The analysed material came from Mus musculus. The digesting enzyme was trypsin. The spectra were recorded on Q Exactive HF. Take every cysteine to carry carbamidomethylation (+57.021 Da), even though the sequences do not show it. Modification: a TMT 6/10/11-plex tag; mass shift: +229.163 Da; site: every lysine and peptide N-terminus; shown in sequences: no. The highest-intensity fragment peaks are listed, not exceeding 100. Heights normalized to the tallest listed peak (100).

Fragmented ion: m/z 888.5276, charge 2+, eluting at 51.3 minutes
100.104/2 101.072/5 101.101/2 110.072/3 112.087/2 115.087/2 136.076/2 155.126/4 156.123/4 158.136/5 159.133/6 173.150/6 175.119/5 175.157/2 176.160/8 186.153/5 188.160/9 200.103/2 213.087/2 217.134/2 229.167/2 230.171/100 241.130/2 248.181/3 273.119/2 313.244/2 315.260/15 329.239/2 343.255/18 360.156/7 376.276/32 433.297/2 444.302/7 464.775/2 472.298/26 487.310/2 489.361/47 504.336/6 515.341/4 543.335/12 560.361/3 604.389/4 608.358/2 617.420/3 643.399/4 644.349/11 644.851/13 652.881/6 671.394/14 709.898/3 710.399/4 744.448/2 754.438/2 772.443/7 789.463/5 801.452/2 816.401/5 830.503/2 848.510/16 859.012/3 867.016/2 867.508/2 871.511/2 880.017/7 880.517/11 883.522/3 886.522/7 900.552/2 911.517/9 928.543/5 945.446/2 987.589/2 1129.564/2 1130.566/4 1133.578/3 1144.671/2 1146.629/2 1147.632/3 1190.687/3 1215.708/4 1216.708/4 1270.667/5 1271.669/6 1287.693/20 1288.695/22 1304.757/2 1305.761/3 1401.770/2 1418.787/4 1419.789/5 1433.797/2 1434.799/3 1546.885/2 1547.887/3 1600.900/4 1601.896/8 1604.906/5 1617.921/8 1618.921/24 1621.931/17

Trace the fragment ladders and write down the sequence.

Precursor record: m/z 888.5276 | charge 2+ | neutral mass 1775.041 Da.

Series: y; read from: C-terminus; start: water plus a proton (19.018):
y1 376.276: +357.258 = K(+229.16)
y2 489.361: +113.085 = L/I
y3 604.389: +115.028 = D
y5 848.510: +244.121 = maybe F + P, or L/I + M; order not shown
y ion 1304.757: +456.247 = a gap of unknown composition
y ion 1433.797: +129.040 = E
Last y ion to whole peptide (MH+): 342.25 = L/I with the terminal +229.16

Here is the b series, read from the N-terminus and starting from a proton (1.007):
b1 343.255: +342.248 = L/I with the terminal +229.16
b2 472.298: +129.043 = E
b3 543.335: +71.037 = A
b4 671.394: +128.059 = Q
b5 772.443: +101.049 = T
b6 928.543: +156.100 = R
b ion 1287.693: +359.150 = a gap of unknown composition
From: last b ion; to: whole peptide (MH+ - H2O); difference: 470.34 = maybe K(+229.16) + L/I; order not shown

Reading, N- to C-terminus: LEAQTR[244.121 Da]DLK (unresolved stretches are given as masses). Read L as L or I.

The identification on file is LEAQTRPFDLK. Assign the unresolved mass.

- PF: calculated 244.121, observed 244.121
The peptide's calculated mass is 1775.035 Da.

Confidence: confident
Fragment matches: [(376.276, "y1 +K"), (489.361, "y2 +L"), (604.389, "y3 +D"), (848.510, "y5 +PF"), (1304.757, "y9"), (652.881, "y9^2"), (1433.797, "y10 +E"), (343.255, "b1 +L"), (472.298, "b2 +E"), (543.335, "b3 +A"), (671.394, "b4 +Q"), (772.443, "b5 +T"), (928.543, "b6 +R"), (464.775, "b6^2"), (1287.693, "b9 +PFD"), (644.349, "b9^2"), (830.503, "y5-18"), (987.589, "y6-17"), (1215.708, "y8-18"), (608.358, "y8-18^2"), (754.438, "b5-18"), (911.517, "b6-17"), (1270.667, "b9-17"), (315.260, "a1"), (444.302, "a2"), (515.341, "a3"), (643.399, "a4"), (744.448, "a5"), (900.552, "a6"), (880.017, "precursor-17^2"), (200.103, "internal-AQ"), (360.156, "internal-PFD"), (101.072, "immonium Q"), (112.087, "immonium R-17"), (230.171, "tag ion"), (644.851, "b9^2 iso1"), (880.517, "precursor-17^2 iso1"), (1216.708, "y8-18 iso1"), (1271.669, "b9-17 iso1"), (1288.695, "b9 iso1"), (1305.761, "y9 iso1"), (1434.799, "y10 iso1")]